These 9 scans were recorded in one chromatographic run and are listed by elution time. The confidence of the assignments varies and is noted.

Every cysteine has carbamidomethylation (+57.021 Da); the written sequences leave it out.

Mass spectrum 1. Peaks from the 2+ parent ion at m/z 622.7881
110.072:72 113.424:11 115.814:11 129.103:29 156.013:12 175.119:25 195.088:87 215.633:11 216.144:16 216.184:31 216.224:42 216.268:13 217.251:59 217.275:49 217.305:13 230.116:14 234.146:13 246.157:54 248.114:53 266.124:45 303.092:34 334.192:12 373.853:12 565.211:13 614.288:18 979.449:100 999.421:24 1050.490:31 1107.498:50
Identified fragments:
175.119: y1
246.157: y2
979.449: y9
1050.490: y10
1107.498: y11
195.088: b2
266.124: b3
999.421: b10
248.114: b3-H2O
110.072: immonium H
Top candidate: HGAPATYEGDAR (90%)
Calculated monoisotopic mass: 1243.5582 Da
Intensity explained: 57%
Precursor neutral mass: 1243.562 Da

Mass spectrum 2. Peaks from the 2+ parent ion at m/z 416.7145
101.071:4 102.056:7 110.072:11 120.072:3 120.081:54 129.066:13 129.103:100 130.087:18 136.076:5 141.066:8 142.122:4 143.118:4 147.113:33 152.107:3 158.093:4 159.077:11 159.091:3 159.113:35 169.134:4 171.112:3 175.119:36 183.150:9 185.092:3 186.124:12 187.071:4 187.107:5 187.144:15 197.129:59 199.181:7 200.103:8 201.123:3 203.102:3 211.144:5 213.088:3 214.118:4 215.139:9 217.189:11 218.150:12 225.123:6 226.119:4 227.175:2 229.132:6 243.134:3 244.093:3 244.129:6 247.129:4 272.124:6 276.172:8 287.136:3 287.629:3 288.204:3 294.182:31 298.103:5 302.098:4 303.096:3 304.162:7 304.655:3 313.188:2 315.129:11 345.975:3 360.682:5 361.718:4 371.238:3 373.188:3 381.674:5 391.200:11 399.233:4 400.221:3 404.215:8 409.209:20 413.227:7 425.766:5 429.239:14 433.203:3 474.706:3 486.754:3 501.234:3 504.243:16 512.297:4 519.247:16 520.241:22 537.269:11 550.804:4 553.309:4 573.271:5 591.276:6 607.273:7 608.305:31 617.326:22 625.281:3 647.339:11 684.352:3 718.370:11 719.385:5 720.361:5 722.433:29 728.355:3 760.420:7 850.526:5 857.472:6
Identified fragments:
175.119: y1
304.162: y2
433.203: y3
520.241: y4
607.273: y5
313.188: b3
400.221: b4
158.093: y1-NH3
287.136: y2-NH3
102.056: immonium E
Top candidate: KPSSEER (90%)
Calculated monoisotopic mass: 831.4086 Da
Intensity explained: 9%
Precursor neutral mass: 831.414 Da

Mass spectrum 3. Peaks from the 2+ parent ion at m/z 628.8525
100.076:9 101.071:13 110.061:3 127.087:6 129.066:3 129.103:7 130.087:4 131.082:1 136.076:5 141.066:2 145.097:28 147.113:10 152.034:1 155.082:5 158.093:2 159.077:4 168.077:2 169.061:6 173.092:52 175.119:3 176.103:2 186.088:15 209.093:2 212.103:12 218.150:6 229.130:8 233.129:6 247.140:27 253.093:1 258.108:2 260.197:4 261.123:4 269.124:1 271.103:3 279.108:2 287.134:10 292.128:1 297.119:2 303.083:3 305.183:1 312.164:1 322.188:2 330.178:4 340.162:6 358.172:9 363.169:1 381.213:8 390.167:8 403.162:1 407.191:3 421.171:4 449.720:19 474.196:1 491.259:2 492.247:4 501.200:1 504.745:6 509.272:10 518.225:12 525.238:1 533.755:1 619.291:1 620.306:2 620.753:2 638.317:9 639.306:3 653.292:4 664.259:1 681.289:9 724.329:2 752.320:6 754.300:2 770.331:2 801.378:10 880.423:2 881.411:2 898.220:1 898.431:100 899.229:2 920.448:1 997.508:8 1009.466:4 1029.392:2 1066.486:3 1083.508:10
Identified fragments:
147.113: y1
260.197: y2
258.108: b2
898.431: b7
449.720: b7²⁺
997.508: b8
129.103: y1-H2O
130.087: y1-NH3
724.329: b6-H2O
880.423: b7-H2O
881.411: b7-NH3
101.071: a1
Top candidate: QELENQRVLK (70%)
Precursor neutral mass: 1255.690 Da
Probable second peptide in the scan: ATGQPYEQYAK (2+), giving b2 173.092, y2 218.150, b4 358.172, y3 381.213, y4 509.272, y5 638.317, y6 801.378, y9 1083.508

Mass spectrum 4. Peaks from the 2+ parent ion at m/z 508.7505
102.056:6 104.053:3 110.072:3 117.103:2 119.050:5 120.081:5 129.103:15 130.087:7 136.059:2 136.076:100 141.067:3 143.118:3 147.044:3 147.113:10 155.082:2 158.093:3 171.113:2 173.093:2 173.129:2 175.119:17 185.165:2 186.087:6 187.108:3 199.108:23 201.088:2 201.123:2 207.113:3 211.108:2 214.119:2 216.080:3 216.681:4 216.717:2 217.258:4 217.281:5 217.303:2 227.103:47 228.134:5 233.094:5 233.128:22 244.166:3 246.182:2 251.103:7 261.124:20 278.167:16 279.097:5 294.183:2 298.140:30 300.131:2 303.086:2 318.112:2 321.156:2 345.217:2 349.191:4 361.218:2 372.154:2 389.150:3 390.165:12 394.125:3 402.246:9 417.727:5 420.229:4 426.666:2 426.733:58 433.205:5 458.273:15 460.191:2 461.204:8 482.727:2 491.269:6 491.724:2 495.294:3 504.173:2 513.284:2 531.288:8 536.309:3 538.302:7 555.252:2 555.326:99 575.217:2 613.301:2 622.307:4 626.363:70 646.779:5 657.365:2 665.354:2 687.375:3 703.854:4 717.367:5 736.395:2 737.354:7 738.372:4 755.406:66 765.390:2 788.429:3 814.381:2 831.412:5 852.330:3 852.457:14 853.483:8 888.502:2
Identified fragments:
175.119: y1
402.246: y4
531.288: y5
717.367: y6
831.412: y7
186.087: b2
300.131: b3
814.381: y7-NH3
158.093: a2
102.056: immonium E
Top candidate: ANNWEGGIR (90%)
Calculated monoisotopic mass: 1015.4835 Da
Intensity explained: 7%
Precursor neutral mass: 1015.486 Da
Probable second peptide in the scan: YPEAPPSVR (2+), giving b2 261.124, y3 361.218, b3 390.165, y4 458.273, b4 461.204, y5 555.326, y6 626.363, y7 755.406, y8 852.457

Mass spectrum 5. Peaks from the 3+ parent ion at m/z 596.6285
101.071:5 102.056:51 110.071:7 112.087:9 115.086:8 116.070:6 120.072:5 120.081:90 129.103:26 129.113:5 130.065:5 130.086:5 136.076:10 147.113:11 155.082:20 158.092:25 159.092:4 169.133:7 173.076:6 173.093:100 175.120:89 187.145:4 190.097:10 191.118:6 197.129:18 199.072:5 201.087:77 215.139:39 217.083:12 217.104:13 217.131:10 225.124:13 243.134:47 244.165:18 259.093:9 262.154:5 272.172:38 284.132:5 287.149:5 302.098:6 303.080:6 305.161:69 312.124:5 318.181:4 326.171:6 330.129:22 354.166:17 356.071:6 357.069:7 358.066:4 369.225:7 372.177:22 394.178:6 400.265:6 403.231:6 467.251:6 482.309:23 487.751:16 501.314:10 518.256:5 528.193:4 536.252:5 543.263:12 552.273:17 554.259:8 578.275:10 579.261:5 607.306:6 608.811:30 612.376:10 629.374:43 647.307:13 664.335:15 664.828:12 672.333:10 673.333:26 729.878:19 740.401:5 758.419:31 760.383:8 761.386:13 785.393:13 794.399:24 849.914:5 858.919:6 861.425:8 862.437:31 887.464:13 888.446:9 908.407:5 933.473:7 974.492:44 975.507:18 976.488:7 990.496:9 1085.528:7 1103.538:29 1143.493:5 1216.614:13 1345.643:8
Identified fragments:
147.113: y1
244.165: y2
400.265: y3
501.314: y4
629.374: y6
758.419: y7
887.464: y8
974.492: y9
487.751: y9²⁺
1103.538: y10
552.273: y10²⁺
1216.614: y11
608.811: y11²⁺
1345.643: y12
673.333: y12²⁺
729.878: y13²⁺
794.399: y14²⁺
858.919: y15²⁺
201.087: b2
330.129: b3
129.103: y1-H2O
130.086: y1-NH3
740.401: y7-H2O
1085.528: y10-H2O
543.263: y10-H2O²⁺
664.335: y12-H2O²⁺
664.828: y12-NH3²⁺
785.393: y14-H2O²⁺
849.914: y15-H2O²⁺
312.124: b3-H2O
173.093: a2
354.166: internal EEL-H2O
372.177: internal EEL
102.056: immonium E
112.087: immonium R-NH3
129.113: immonium R
Top candidate: AEELELESEEGATRPK (99%)
Calculated monoisotopic mass: 1786.8585 Da
Intensity explained: 47%
Precursor neutral mass: 1786.864 Da

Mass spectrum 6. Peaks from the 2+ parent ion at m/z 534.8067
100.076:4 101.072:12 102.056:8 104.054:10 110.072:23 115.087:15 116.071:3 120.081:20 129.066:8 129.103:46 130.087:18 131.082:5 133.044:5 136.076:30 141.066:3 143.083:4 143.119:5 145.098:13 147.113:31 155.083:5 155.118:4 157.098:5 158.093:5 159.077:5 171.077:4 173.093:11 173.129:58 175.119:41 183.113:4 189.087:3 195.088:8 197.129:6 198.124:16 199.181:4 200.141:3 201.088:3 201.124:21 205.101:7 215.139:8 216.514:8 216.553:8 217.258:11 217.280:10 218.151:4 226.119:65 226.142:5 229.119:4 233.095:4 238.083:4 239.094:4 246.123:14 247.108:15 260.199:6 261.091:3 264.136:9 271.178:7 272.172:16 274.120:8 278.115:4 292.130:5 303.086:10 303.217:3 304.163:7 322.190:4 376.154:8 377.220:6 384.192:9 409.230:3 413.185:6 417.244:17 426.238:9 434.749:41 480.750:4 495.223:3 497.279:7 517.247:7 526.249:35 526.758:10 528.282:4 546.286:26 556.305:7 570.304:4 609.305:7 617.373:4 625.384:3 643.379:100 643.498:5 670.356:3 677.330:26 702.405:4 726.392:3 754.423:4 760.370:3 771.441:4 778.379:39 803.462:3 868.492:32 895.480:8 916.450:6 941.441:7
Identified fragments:
147.113: y1
260.199: y2
643.379: y6
322.190: y6²⁺
771.441: y7
868.492: y8
434.749: y8²⁺
201.124: b2
426.238: b4
129.103: y1-H2O
130.087: y1-NH3
377.220: y7-H2O²⁺
183.113: b2-H2O
173.129: a2
384.192: internal PTNA
609.305: internal PQPTNA
101.072: immonium Q
Top candidate: SIPQPTNALK (99%)
Calculated monoisotopic mass: 1067.5975 Da
Intensity explained: 34%
Precursor neutral mass: 1067.599 Da
Probable second peptide in the scan: QYTMELER (2+), giving y1 175.119, b2 292.130, y2 304.163, y3 417.244, y4 546.286, y5 677.330, y6 778.379, y7 941.441

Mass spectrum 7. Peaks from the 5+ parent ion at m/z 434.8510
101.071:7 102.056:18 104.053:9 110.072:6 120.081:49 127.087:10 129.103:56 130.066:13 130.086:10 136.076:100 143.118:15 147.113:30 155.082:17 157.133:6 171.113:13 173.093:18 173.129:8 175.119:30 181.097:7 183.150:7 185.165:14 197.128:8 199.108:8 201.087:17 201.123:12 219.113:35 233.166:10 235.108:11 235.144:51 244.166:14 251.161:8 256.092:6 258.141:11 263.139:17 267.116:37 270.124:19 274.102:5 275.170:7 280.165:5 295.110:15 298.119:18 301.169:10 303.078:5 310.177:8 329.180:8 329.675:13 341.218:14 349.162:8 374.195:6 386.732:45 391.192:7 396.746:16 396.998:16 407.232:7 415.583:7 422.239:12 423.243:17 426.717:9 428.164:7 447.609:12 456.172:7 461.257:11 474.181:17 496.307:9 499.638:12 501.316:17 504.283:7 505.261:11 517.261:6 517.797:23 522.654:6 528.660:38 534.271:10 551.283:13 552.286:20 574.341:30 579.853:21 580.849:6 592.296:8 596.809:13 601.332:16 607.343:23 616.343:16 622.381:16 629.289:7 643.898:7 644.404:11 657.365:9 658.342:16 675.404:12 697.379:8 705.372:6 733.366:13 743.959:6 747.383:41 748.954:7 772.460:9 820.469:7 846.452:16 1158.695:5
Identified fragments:
147.113: y1
244.166: y2
341.218: y3
171.113: y3²⁺
820.469: y7
1158.695: y10
579.853: y10²⁺
643.898: y11²⁺
743.959: y13²⁺
496.307: y13³⁺
528.660: y14³⁺
201.087: b2
474.181: b5
129.103: y1-H2O
130.086: y1-NH3
456.172: b5-H2O
173.093: a2
102.056: immonium E
Top candidate: AEGTDIPTVKPLKPRPEPPK (99%)
Calculated monoisotopic mass: 2169.2158 Da
Intensity explained: 20%
Precursor neutral mass: 2169.219 Da
Probable second peptide in the scan: YMYVMDTRPK (3+), giving b2 295.110, y4 501.316, y5 616.343, y6 747.383, y7 846.452

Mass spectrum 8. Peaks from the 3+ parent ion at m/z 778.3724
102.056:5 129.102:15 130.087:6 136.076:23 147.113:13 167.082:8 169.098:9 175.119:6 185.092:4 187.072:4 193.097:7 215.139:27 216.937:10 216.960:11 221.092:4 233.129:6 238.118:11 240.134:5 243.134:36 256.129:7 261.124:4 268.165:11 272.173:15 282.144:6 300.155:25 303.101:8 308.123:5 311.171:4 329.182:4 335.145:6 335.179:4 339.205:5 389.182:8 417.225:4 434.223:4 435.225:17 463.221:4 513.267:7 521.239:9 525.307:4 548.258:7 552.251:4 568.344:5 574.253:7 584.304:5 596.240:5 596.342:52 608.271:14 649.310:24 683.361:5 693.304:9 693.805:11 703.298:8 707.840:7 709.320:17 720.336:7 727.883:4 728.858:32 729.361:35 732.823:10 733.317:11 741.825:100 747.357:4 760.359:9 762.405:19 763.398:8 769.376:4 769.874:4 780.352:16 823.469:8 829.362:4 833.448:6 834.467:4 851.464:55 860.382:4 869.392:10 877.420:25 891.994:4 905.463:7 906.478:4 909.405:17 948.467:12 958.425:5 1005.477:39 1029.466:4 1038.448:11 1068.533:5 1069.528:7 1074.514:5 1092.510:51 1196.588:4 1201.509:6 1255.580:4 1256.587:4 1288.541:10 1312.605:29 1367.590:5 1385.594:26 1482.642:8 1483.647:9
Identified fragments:
147.113: y1
335.179: y3
521.239: y5
261.124: y5²⁺
608.271: y6
709.320: y7
780.352: y8
909.405: y9
1038.448: y10
1201.509: y11
1288.541: y12
1385.594: y13
693.304: y13²⁺
1482.642: y14
741.825: y14²⁺
869.392: y17²⁺
329.182: b3
596.342: b6
851.464: b9
129.102: y1-H2O
130.087: y1-NH3
1367.590: y13-H2O
732.823: y14-H2O²⁺
733.317: y14-NH3²⁺
860.382: y17-H2O²⁺
240.134: b2-H2O
311.171: b3-H2O
763.398: b8-NH3
833.448: b9-H2O
417.225: b9-H2O²⁺
568.344: a6
823.469: a9
167.082: internal PS-H2O
169.098: internal AP
185.092: internal PS
187.072: internal GE
238.118: internal PSA-H2O
256.129: internal PSA
268.165: internal PAV
282.144: internal PPS
339.205: internal APAV
574.253: internal PPSYE
703.298: internal PPSYEE
102.056: immonium E
136.076: immonium Y
693.805: y13²⁺ M+1
1483.647: y14 M+1
Top candidate: KEAPAVPSAPPSYEEATSGEGMK (99%)
Calculated monoisotopic mass: 2332.0893 Da
Intensity explained: 50%
Precursor neutral mass: 2332.095 Da

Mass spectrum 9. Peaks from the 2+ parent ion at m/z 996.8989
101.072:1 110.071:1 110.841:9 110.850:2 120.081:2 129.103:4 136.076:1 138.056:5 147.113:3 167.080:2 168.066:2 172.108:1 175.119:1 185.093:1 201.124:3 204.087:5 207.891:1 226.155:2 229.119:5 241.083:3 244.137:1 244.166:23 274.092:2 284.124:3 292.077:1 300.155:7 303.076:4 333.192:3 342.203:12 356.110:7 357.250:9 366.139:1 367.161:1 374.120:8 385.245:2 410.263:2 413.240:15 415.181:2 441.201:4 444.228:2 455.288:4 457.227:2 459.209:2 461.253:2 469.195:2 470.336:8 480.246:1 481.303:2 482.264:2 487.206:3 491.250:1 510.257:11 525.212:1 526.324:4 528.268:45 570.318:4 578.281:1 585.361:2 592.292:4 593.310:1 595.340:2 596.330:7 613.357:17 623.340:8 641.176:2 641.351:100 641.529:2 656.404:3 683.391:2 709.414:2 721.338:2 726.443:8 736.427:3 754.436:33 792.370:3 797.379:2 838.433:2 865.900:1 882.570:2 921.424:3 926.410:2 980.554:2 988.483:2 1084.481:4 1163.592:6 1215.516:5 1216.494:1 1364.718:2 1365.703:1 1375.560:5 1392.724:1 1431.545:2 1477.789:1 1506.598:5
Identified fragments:
147.113: y1
333.192: y2
461.253: y3
592.292: y4
721.338: y5
792.370: y6
921.424: y7
1084.481: y8
1215.516: y9
1375.560: y10
1506.598: y11
374.120: b3
487.206: b4
129.103: y1-H2O
444.228: y3-NH3
241.083: b2-H2O
356.110: b3-H2O
469.195: b4-H2O
459.209: a4
101.072: immonium Q
136.076: immonium Y
Top candidate: EEDIMCMYEAEMQWK (90%)
Calculated monoisotopic mass: 1991.7773 Da
Intensity explained: 14%
Precursor neutral mass: 1991.783 Da

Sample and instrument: The sample was sourced from Homo sapiens. Non-targeted proteomics of post-mortem brain tissue from Parkinson's disease patients with a GBA1 mutation, idiopathic Parkinson's disease patients and matched controls. The study asks how protein levels and pathways differ between these groups across five brain regions. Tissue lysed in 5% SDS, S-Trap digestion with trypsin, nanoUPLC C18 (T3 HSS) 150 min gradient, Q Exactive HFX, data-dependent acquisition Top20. Conditions of this sample: material: brain tissue; clinical group: idiopathic Parkinson's disease. Digestion was done with trypsin. Peptide fragmentation: HCD.